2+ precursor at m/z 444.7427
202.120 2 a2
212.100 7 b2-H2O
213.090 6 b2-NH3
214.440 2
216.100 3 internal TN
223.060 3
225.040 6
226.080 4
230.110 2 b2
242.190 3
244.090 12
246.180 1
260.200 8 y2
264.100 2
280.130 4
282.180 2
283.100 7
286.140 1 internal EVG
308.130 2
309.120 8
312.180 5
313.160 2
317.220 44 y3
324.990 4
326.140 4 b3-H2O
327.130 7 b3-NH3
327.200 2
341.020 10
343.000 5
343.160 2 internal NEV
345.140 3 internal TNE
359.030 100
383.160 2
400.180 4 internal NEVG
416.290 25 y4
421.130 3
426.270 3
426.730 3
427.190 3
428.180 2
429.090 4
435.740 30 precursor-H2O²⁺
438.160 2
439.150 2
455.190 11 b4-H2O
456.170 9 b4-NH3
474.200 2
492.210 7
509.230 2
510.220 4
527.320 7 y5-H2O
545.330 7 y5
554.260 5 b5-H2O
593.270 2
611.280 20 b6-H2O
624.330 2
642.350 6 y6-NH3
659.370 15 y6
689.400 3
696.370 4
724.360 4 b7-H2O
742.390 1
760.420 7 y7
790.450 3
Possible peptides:
1. QTNEVGLK (confidence 0.99)
PTMs: none | Molecular formula: C37H65N11O14 | Theoretical neutral mass: 887.4712 Da | Species: Rattus norvegicus | Specificity: one end was not made by the enzyme | Residues the ladder does not order: L7-K8

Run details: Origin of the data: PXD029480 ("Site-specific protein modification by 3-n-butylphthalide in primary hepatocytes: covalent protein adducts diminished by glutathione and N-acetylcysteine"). This sample is of Rattus norvegicus origin. Protein digestion was performed with trypsin. MS used: Q Exactive HF-X.